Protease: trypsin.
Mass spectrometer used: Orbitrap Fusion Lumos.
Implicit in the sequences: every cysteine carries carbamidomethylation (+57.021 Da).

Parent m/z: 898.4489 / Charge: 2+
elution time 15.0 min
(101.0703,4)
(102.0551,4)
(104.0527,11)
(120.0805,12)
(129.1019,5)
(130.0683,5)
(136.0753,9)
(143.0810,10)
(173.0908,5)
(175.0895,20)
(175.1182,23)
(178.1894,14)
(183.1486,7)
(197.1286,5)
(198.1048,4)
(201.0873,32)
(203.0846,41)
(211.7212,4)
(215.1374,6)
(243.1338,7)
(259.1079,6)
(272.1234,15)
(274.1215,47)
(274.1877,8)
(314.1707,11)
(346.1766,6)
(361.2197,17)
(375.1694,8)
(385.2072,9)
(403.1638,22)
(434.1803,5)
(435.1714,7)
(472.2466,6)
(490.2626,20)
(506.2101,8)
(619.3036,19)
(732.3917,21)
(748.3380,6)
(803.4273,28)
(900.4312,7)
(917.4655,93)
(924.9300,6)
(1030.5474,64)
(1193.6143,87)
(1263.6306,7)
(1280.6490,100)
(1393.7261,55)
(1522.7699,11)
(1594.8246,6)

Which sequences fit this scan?
MAAELSYLNAIEESVR - very strong

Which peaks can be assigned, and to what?
m/z 102.06: immonium E
m/z 104.05: immonium M
m/z 136.08: immonium Y
m/z 143.08: int(AA)
m/z 173.09: int(AE-CO)
m/z 175.09: a2
m/z 175.12: y1
m/z 201.09: int(AE)
m/z 203.08: b2
m/z 215.14: int(EL-CO)
m/z 243.13: int(EL)
m/z 272.12: int(AAE)
m/z 274.12: b3
m/z 274.19: y2
m/z 314.17: int(AEL)
m/z 361.22: y3
m/z 375.17: a4
m/z 385.21: int(AAEL)
m/z 403.16: b4
m/z 472.25: y4-H2O
m/z 490.26: y4
m/z 619.30: y5
m/z 732.39: y6
m/z 748.34: b7-H2O
m/z 803.43: y7
m/z 900.43: y8-NH3
m/z 917.47: y8
m/z 1030.55: y9
m/z 1193.61: y10
m/z 1263.63: y11-NH3
m/z 1280.65: y11
m/z 1393.73: y12
m/z 1522.77: y13